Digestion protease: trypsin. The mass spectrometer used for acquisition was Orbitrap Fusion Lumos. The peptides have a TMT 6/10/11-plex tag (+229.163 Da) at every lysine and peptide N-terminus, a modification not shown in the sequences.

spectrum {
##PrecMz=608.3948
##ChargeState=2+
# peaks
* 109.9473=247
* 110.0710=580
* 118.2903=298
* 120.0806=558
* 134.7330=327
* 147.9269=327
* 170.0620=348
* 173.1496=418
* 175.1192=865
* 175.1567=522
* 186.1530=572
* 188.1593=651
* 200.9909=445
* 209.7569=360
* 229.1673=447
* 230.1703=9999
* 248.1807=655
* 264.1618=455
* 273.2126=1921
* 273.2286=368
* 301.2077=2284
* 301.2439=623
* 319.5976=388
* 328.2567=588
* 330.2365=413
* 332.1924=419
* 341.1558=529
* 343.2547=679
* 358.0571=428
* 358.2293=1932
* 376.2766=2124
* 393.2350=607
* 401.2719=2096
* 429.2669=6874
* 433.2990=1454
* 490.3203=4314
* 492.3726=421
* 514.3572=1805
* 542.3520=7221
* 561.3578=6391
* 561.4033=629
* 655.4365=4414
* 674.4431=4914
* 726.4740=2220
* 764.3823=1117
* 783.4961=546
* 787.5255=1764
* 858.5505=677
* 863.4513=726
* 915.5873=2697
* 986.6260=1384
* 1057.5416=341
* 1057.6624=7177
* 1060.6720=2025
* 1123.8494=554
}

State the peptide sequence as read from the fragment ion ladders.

A precursor at m/z 608.3948 with charge 2+ means a neutral mass of 1214.775 Da.

y series | from C-terminus | start H2O + H+ (19.018):
y1 376.2766: +357.2588 = K(+229.16)
y2 433.2990: +57.0224 = G
y3 490.3203: +57.0213 = G
y4 561.3578: +71.0375 = A
y5 674.4431: +113.0853 = L/I
y6 787.5255: +113.0824 = L/I
y? 915.5873: +128.0618 = perhaps Q, or A + G (order unknown)
Remaining mass between the last y ion and MH+: 300.20 = A with the terminal +229.16

b ladder, read from the N-terminal end, beginning with a proton (1.007):
b1 301.2077: +300.2004 = A with the terminal +229.16
b2 358.2293: +57.0216 = G
b3 429.2669: +71.0376 = A
b4 542.3520: +113.0851 = L/I
b5 655.4365: +113.0845 = L/I
b6 726.4740: +71.0375 = A
b7 783.4961: +57.0221 = G
Remainder from the last b ion to MH+ minus water: 414.28 = perhaps G + K(+229.16) (order unknown)

Spectrum assigned to AGAIIAGGK (calc. 1214.775 Da). Telling L from I takes more than these masses.

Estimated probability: 99%
Fragment ions: 230.1703 cleaved tag, 273.2126 a1, 301.2077 b1, 330.2365 a2, 358.2293 b2, 376.2766 y1, 401.2719 a3, 429.2669 b3, 433.2990 y2, 490.3203 y3, 514.3572 a4, 542.3520 b4, 561.3578 y4, 655.4365 b5, 674.4431 y5, 726.4740 b6, 783.4961 b7, 787.5255 y6, 915.5873 y8